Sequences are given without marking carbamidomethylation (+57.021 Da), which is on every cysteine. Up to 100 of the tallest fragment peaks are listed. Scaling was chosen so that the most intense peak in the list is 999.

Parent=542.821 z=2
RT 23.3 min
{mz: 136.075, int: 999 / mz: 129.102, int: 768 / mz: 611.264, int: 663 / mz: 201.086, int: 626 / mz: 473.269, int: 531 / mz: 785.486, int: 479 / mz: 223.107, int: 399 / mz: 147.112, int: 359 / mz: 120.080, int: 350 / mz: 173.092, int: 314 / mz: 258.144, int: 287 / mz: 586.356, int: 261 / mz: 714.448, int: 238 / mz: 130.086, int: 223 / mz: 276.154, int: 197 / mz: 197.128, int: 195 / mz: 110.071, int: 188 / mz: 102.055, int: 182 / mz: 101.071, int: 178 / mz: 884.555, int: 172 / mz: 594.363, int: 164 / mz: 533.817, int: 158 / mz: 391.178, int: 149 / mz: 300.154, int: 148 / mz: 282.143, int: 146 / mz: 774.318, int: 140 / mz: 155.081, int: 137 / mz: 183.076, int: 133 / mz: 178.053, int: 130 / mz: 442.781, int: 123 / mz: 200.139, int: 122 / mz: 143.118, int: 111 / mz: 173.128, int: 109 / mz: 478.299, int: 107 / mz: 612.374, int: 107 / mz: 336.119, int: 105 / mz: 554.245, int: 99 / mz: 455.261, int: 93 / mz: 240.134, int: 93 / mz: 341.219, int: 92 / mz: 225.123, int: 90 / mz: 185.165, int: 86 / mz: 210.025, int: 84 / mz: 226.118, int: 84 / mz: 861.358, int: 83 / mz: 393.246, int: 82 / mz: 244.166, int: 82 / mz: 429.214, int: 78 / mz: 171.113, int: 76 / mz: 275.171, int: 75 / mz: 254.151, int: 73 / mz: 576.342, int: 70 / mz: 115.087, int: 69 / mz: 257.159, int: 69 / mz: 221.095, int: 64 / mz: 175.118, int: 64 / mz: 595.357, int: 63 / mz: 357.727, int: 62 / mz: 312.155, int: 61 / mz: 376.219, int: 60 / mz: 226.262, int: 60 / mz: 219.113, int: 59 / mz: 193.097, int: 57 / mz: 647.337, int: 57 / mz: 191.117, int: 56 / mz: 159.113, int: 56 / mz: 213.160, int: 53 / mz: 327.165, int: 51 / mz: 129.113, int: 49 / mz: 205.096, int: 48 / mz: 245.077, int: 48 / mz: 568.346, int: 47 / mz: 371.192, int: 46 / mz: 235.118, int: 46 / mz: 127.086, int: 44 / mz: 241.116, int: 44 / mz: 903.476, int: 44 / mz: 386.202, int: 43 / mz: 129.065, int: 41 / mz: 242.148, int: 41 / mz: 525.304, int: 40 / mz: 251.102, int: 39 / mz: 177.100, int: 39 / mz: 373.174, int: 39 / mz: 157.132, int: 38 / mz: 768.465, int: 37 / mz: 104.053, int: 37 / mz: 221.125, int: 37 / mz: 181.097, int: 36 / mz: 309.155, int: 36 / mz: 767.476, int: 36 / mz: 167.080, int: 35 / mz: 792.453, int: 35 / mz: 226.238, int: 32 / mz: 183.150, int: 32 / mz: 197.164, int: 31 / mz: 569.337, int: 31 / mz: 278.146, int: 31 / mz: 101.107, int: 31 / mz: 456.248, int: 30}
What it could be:
- EAVAKLPTQK (confidence 99%)
Mods: none
Molecular formula: C48H85N13O15
Matched intensity: 52%
Precursor neutral mass: 1083.627 Da
Cleavage: one end was not made by the enzyme
Order not shown by the fragments: none
Labelled peaks: 147.112 -> y1+ +K; 275.171 -> y2+ +Q; 376.219 -> y3+ +T; 473.269 -> y4+ +P; 586.356 -> y5+ +L; 714.448 -> y6+ +K; 357.727 -> y6++; 785.486 -> y7+ +A; 393.246 -> y7++; 884.555 -> y8+ +V; 442.781 -> y8++; 478.299 -> y9++ +A; 201.086 -> b2+ +EA; 300.154 -> b3+ +V; 371.192 -> b4+ +A; 612.374 -> b6+ +KL; 129.102 -> y1-H2O+; 130.086 -> y1-NH3+; 257.159 -> y2-H2O+; 258.144 -> y2-NH3+; 455.261 -> y4-H2O+; 456.248 -> y4-NH3+; 568.346 -> y5-H2O+; 767.476 -> y7-H2O+; 768.465 -> y7-NH3+; 183.076 -> b2-H2O+; 282.143 -> b3-H2O+; 594.363 -> b6-H2O+; 792.453 -> b8-H2O+; 102.055 -> a1+; 173.092 -> a2+; 533.817 -> precursor-H2O++; 143.118 -> internal AV-CO; 171.113 -> internal AV; 200.139 -> internal AK; 242.148 -> internal AVA; 309.155 -> internal PTQ-H2O; 327.165 -> internal PTQ; 101.071 -> Q immonium; 101.107 -> K immonium

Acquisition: Digestion of the proteins employed trypsin. The peptides were measured on Orbitrap Exploris 480.